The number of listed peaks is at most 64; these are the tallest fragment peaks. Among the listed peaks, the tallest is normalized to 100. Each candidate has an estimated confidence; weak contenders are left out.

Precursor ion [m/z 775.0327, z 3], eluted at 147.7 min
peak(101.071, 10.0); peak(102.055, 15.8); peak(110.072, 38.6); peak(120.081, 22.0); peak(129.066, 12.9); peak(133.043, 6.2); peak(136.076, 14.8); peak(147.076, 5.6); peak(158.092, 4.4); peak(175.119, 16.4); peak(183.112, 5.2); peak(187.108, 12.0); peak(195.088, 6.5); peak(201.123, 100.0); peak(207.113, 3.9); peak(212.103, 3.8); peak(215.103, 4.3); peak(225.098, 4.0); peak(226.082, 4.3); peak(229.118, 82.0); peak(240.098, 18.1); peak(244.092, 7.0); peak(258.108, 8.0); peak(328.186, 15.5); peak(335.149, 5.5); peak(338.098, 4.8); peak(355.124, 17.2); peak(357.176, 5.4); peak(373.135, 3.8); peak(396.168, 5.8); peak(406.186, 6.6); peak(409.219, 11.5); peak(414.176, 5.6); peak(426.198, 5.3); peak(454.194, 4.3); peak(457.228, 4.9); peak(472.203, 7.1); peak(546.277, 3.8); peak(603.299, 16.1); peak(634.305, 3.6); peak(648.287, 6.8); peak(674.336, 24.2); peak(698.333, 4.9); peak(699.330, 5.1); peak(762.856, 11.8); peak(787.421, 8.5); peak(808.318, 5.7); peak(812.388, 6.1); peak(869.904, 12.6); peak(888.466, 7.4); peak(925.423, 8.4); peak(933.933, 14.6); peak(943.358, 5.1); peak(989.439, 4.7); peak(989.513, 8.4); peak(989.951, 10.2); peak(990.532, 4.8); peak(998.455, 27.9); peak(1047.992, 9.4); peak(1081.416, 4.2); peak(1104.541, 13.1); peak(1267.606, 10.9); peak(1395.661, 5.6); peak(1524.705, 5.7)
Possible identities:
- DLVEQDVEQYDTTIAGHSFR	very strong
Theoretical neutral mass: 2322.0764 Da
Precursor neutral mass: 2322.076 Da
Order taken from the database: D1-L2, S18-F19
Peak labels: immonium Q = 101.071, immonium E = 102.055, immonium H = 110.072, immonium F = 120.081, int(AG) = 129.066, immonium Y = 136.076, y1-NH3 = 158.092, y1 = 175.119, int(DV-CO) = 187.108, int(GH) = 195.088, a2 = 201.123, int(DV) = 215.103, int(HS) = 225.098, b2 = 229.118, int(EQ-H2O) = 240.098, int(QD) = 244.092, int(EQ) = 258.108, b3 = 328.186, int(EQD-H2O) = 355.124, int(VEQ) = 357.176, int(EQD) = 373.135, y3 = 409.219, b4 = 457.228, int(VEQD) = 472.203, y4 = 546.277, y5 = 603.299, y11^2+ = 634.305, y6 = 674.336, y12^2+ = 698.333, y13^2+ = 762.856, y7 = 787.421, y14^2+ = 812.388, y15^2+ = 869.904, y8 = 888.466, y16-NH3^2+ = 925.423, y16^2+ = 933.933, y9 = 989.513, y17^2+ = 998.455, y18^2+ = 1047.992, y10 = 1104.541, y11 = 1267.606, y12 = 1395.661, y13 = 1524.705
Probable co-eluting peptide: EFHYGGC(cam)EGNDNRFDSFEEC(cam)NQAC(cam)R (4+), giving y2 = 335.149, y3 = 406.186, b3 = 414.176, y5 = 648.287, y6 = 808.318

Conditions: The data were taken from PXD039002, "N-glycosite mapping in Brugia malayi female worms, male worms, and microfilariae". Source species: Brugia malayi. Peptides were generated by digestion with trypsin. Mass spectrometer used: Q Exactive.